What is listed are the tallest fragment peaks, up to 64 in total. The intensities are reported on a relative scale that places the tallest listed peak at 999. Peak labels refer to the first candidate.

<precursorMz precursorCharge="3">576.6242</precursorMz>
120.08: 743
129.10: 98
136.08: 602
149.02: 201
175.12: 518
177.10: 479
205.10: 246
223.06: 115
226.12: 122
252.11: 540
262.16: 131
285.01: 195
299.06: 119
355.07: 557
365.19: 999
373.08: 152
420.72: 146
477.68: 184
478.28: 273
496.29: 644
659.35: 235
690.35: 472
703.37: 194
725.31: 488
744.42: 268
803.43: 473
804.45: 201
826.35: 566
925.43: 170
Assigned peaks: 175.12 (y1) | 252.11 (b2) | 365.19 (b3) | 478.28 (b4) | 690.35 (b6) | 725.31 (y6) | 803.43 (b7) | 826.35 (y7) | 925.43 (y8)
Putative peptide: NHLLPDIVTC[+45.9877]VQSSR
Probability correct: 99%
Runners-up: none
PTMs: methylthio (MMTS) blocking on C10
Formula: C72H122N22O23S2
Calculated monoisotopic mass: 1726.8495 Da
Precursor mass error: +0.8 ppm
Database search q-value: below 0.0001

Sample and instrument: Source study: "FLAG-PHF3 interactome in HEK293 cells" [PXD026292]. Sampled organism(s): Homo sapiens. The study identifies PHF3 as a reader of the phosphorylated RNA polymerase II C-terminal domain and a regulator of transcription and mRNA stability. This dataset maps the PHF3 interactome: FLAG-tagged PHF3 was transiently expressed in HEK293T cells and immunoprecipitated with anti-FLAG beads, with empty-vector immunoprecipitations as controls, across several independent experiments. Anti-FLAG M2 immunoprecipitation from transfected HEK293T lysates, glycine elution, reduction/alkylation, trypsin digest, C18 StageTip desalting; nanoLC (PepMap C18, 120 min gradient) on Q Exactive, data-dependent top-12 MS/MS. Experimental condition: strain: HEK293T; material: cells (anti-FLAG immunoprecipitate); time: 48 h after transfection; extract: glycine eluate, trypsin digest. The peptides come from proteins digested with trypsin. Tandem mass spectra were obtained on Q Exactive by means of HCD fragmentation.